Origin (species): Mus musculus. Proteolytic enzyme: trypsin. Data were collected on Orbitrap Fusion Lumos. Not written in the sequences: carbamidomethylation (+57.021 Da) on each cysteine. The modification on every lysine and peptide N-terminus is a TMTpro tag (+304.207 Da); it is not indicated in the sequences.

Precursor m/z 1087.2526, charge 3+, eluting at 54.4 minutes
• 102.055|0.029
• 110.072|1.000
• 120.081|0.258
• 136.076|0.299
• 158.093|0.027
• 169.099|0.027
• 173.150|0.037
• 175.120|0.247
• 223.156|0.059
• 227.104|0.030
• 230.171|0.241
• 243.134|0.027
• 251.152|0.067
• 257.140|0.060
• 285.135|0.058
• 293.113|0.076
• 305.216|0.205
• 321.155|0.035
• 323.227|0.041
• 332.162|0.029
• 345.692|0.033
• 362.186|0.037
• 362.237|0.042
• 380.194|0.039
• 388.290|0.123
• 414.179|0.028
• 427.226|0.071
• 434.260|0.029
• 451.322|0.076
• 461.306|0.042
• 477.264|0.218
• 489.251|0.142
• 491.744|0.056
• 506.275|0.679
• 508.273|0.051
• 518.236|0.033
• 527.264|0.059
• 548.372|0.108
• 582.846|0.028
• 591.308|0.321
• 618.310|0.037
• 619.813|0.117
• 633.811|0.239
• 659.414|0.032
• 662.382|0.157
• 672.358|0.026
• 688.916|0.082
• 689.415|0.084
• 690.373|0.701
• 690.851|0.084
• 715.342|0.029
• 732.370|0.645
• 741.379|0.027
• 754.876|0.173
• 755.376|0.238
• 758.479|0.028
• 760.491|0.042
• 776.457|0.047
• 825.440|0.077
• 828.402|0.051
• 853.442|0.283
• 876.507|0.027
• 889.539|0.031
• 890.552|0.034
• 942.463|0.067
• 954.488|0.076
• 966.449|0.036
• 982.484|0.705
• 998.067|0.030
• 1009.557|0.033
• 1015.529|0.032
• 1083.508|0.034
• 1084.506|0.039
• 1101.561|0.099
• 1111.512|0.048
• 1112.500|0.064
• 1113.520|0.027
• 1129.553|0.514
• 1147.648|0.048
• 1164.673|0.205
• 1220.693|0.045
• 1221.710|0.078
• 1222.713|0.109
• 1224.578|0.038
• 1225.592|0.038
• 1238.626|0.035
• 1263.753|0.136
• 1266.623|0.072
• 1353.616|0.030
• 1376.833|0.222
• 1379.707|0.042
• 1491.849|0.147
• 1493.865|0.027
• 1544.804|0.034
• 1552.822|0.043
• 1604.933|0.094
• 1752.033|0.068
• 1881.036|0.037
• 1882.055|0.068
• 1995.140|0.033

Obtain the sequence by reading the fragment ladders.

Precursor neutral mass is 3258.736 Da (m/z 1087.2526, charge state 3+).

y series from the C-terminal end, starting value H2O + H+ (19.018):
y1 175.120: +156.102 = R
y 506.275: +331.155 = an open gap
y 732.370: +226.095 = possibly E + P
y 1164.673: +432.303 = K(+304.21)
y 1263.753: +99.080 = V
y 1376.833: +113.080 = L/I
y 1491.849: +115.016 = D
y 1604.933: +113.084 = L/I
y 1881.036: +276.103 = possibly E + F
From the final y ion to the whole peptide (MH+): 1378.71 = an open gap

b fragments, read from the N-terminus, starting with one proton (1.007):
b1 362.237: +361.230 = G with the terminal +304.21
b2 477.264: +115.027 = D
b3 591.308: +114.044 = N
b4 690.373: +99.065 = V
b5 853.442: +163.069 = Y
b6 982.484: +129.042 = E
b7 1129.553: +147.069 = F
b8 1266.623: +137.070 = H
b9 1379.707: +113.084 = L/I

These singly charged ions give only part of the sequence: GDNVYEFHL[276.103 Da]LDLVK[226.095 Da][331.155 Da]R. L is written for L/I.

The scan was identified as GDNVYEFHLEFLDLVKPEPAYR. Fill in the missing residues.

EF accounts for the 276.103 gap (calc. 276.111).
PE accounts for the 226.095 gap (calc. 226.095).
PAY accounts for the 331.155 gap (calc. 331.153).
The whole peptide comes to 3258.721 Da, against 3258.736 measured.

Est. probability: 99%
Peaks accounted for: y1 = 175.120; y4 = 506.275; y6 = 732.370; y7 = 1164.673; y7^2 = 582.846; y8 = 1263.753; y9 = 1376.833; y9^2 = 688.916; y10 = 1491.849; y11 = 1604.933; y12^2 = 876.507; y13 = 1881.036; b1 = 362.237; b2 = 477.264; b3 = 591.308; b4 = 690.373; b5 = 853.442; b6 = 982.484; b7 = 1129.553; b8 = 1266.623; b8^2 = 633.811; b9 = 1379.707; b10^2 = 754.876; b11^2 = 828.402; b13^2 = 942.463; y1-NH3 = 158.093; y2-NH3 = 321.155; y4-NH3 = 489.251; y6-NH3 = 715.342; y7-NH3 = 1147.648; b4-H2O = 672.358; a4 = 662.382; a6 = 954.488; a7 = 1101.561; internal PA = 169.099; internal HL-CO = 223.156; internal PE = 227.104; internal LE = 243.134; internal HL = 251.152; internal FH-CO = 257.140; internal FH = 285.135; internal YE = 293.113; internal PAY = 332.162; internal HLE-H2O = 362.186; internal HLE = 380.194; internal EFH = 414.179; internal EFHL = 527.264; internal VKPE = 758.479; internal DLVK = 760.491; imm(E) = 102.055; imm(H) = 110.072; imm(F) = 120.081; imm(Y) = 136.076; whole tag = 305.216; y9^2 13C = 689.415; b10^2 13C = 755.376; y13 13C = 1882.055